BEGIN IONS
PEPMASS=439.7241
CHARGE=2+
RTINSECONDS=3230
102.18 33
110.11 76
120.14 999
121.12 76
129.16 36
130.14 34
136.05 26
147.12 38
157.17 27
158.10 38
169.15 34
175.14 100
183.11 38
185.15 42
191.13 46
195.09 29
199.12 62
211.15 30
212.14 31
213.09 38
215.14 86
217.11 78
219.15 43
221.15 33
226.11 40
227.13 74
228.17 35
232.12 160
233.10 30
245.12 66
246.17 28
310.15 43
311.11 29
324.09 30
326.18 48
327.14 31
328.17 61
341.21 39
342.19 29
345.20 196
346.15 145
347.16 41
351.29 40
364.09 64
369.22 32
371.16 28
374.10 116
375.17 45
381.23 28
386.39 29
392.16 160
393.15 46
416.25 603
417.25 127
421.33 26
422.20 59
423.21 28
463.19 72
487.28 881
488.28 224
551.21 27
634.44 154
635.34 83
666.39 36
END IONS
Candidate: (fo)-DTFAALGR
Confidence: 85%
Modifications: formylation on the N-terminus
Elemental formula: C38H59N11O13
Backbone bonds with an ion: 6 of 7
Neutral mass: 877.434 Da
Peak identities:
  175.14 y1
  232.12 y2
  345.20 y3
  416.25 y4
  487.28 y5
  634.44 y6
  245.12 b2
  392.16 b3
  463.19 b4
  158.10 y1-NH3
  215.14 y2-NH3
  328.17 y3-NH3
  227.13 b2-H2O
  374.10 b3-H2O
  217.11 a2
  364.09 a3
  120.14 immonium F
  393.15 b3 13C
  417.25 y4 13C
  488.28 y5 13C
  635.34 y6 13C

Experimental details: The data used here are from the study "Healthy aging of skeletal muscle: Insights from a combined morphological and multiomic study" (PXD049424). Source organism: Homo sapiens. Sample conditions: material: skeletal muscle biopsy; clinical group: healthy (no neuromuscular disorder); extract: whole tissue protein lysate, tryptic digest. Protease for the digest: trypsin. MS2 spectra: HCD, acquired on Orbitrap Fusion Lumos. Fragment masses are of low resolution, good to about 0.5 m/z.